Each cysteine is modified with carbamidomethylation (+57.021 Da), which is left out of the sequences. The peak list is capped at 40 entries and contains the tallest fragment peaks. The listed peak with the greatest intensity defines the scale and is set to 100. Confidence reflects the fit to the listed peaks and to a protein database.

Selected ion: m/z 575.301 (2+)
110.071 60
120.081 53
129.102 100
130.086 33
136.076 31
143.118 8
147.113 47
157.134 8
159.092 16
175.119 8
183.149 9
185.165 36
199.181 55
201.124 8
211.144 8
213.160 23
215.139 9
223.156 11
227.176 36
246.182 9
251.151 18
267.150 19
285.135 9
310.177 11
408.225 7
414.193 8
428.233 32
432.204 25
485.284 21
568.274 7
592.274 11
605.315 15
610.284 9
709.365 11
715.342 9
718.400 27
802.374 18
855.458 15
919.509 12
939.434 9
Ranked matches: {"FFHLEETVK": "99%"}
PTMs: none
Bond coverage: 5 of 8
Source protein: Tyrosine phenol-lyase (tpl, Q8RHM6)
Residues: 80-88
Organism: Fusobacterium nucleatum
Precursor neutral mass: 1148.587 Da
Order not fixed by the main ion series: E5-T7
Annotation: 110.071 Imm-H, 120.081 Imm-F, 129.102 y1-H2O, 130.086 y1-NH3, 147.113 y1, 246.182 y2, 267.150 a2, 414.193 b3-H2O, 428.233 y7²⁺, 432.204 b3, 605.315 y5, 718.400 y6, 855.458 y7

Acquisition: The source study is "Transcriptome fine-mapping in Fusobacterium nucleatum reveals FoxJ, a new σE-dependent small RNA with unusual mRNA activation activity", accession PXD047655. Derived from Fusobacterium nucleatum subsp. nucleatum ATCC 23726. Proteins were digested with trypsin. MS2 spectra: HCD, acquired on Orbitrap Fusion.